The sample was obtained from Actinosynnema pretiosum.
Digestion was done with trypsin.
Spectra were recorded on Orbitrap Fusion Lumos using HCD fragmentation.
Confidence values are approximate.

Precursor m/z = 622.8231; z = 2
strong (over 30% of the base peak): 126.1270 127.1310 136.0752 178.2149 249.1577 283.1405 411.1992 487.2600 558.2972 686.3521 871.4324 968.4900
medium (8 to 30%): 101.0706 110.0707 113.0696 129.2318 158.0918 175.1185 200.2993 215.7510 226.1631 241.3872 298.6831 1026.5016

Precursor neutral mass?
1243.632 Da. Working: subtract the proton mass 1.00728 from the m/z, then multiply by 2.

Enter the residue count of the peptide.
Length: 12 residues.

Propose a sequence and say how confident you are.
- YLPGQQAPAGSR (prob. 99%)

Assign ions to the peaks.
487.2600 -> y5, 871.4324 -> y9, 136.0752 -> imm. Y, 968.4900 -> y10, 558.2972 -> y6, 686.3521 -> y7, 249.1577 -> a2, 283.1405 -> int PGQ, 411.1992 -> int PGQQ, 175.1185 -> y1, 158.0918 -> y1-NH3, 101.0706 -> imm. Q